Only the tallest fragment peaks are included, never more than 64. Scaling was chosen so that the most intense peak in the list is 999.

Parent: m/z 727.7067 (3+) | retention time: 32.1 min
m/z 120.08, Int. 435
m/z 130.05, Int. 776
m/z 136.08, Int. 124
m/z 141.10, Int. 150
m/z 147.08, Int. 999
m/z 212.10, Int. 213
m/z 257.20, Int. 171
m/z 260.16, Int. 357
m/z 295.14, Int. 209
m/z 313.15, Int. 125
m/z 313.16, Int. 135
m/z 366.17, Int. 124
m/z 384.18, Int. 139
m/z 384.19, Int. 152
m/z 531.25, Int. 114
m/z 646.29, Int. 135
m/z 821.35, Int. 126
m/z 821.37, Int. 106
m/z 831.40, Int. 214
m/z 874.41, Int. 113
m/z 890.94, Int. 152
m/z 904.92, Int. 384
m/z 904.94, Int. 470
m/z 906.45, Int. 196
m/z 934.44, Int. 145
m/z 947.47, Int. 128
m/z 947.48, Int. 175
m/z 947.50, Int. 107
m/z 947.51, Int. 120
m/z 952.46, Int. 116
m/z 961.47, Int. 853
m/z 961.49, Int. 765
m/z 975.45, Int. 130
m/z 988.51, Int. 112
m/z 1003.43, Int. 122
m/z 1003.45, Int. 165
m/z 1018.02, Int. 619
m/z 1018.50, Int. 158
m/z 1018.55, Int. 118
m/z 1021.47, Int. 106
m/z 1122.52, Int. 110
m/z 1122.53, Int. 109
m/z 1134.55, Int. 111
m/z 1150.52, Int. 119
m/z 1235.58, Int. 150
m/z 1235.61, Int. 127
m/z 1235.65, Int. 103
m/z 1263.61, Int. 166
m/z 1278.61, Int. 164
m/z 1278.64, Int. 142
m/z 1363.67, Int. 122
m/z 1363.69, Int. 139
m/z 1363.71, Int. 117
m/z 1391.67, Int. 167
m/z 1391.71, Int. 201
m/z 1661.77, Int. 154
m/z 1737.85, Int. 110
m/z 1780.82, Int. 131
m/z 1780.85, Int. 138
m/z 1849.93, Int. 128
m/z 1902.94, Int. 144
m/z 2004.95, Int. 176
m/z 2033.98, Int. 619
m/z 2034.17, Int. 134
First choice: APNTFKTLDSWRDEFLIQ (0.90)
Mods: none
Molecular formula: C100H149N25O30
Monoisotopic mass: 2180.0902 Da
Matched intensity: 49%
Bonds covered: 7 of 17
Protein: Ras-related protein Rab-7a (RAB7A, P51149)
Organism: Homo sapiens
Order not fixed by the main ion series: A1-T4, K6-D9, S10-E14
Assigned peaks:
m/z 120.08, Int. 435 immonium F
m/z 130.05, Int. 776 y1-NH3
m/z 136.08, Int. 124 none
m/z 141.10, Int. 150 a2
m/z 147.08, Int. 999 y1
m/z 212.10, Int. 213 int. PN
m/z 257.20, Int. 171 none
m/z 260.16, Int. 357 y2
m/z 295.14, Int. 209 int. PNT-H2O
m/z 313.15, Int. 125 int. PNT
m/z 313.16, Int. 135 none
m/z 366.17, Int. 124 b4-H2O
m/z 384.18, Int. 139 b4
m/z 384.19, Int. 152 none
m/z 531.25, Int. 114 b5
m/z 646.29, Int. 135 y10-NH3^2+
m/z 821.35, Int. 126 none
m/z 821.37, Int. 106 none
m/z 831.40, Int. 214 b14^2+
m/z 874.41, Int. 113 none
m/z 890.94, Int. 152 y14-NH3^2+
m/z 904.92, Int. 384 none
m/z 904.94, Int. 470 b15^2+
m/z 906.45, Int. 196 none
m/z 934.44, Int. 145 none
m/z 947.47, Int. 128 none
m/z 947.48, Int. 175 none
m/z 947.50, Int. 107 none
m/z 947.51, Int. 120 none
m/z 952.46, Int. 116 b16-H2O^2+
m/z 961.47, Int. 853 b16^2+
m/z 961.49, Int. 765 none
m/z 975.45, Int. 130 none
m/z 988.51, Int. 112 b9
m/z 1003.43, Int. 122 none
m/z 1003.45, Int. 165 none
m/z 1018.02, Int. 619 b17^2+
m/z 1018.50, Int. 158 b17^2+ 13C
m/z 1018.55, Int. 118 none
m/z 1021.47, Int. 106 none
m/z 1122.52, Int. 110 none
m/z 1122.53, Int. 109 none
m/z 1134.55, Int. 111 none
m/z 1150.52, Int. 119 none
m/z 1235.58, Int. 150 none
m/z 1235.61, Int. 127 none
m/z 1235.65, Int. 103 none
m/z 1263.61, Int. 166 none
m/z 1278.61, Int. 164 none
m/z 1278.64, Int. 142 none
m/z 1363.67, Int. 122 none
m/z 1363.69, Int. 139 none
m/z 1363.71, Int. 117 none
m/z 1391.67, Int. 167 none
m/z 1391.71, Int. 201 none
m/z 1661.77, Int. 154 b14
m/z 1737.85, Int. 110 none
m/z 1780.82, Int. 131 none
m/z 1780.85, Int. 138 y14-NH3
m/z 1849.93, Int. 128 none
m/z 1902.94, Int. 144 none
m/z 2004.95, Int. 176 none
m/z 2033.98, Int. 619 none
m/z 2034.17, Int. 134 none

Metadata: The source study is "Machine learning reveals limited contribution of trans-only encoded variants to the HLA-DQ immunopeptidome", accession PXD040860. The material is from Homo sapiens. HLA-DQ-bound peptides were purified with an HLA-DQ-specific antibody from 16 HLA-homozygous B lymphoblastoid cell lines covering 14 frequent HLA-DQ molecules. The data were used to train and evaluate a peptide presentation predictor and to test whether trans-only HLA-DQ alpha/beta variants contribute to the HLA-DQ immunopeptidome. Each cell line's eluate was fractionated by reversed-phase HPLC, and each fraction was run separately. Recorded for this sample: run type: fraction series; strain: IHW09004; material: HLA-homozygous B lymphoblastoid cells; medium: RPMI with 15% fetal bovine serum and sodium pyruvate; extract: HLA-DQ-bound peptides (SPVL3 antibody affinity eluate); fraction: RP-HPLC fraction 25. The peptides were analyzed without enzymatic digestion. Instrument | TripleTOF 5600.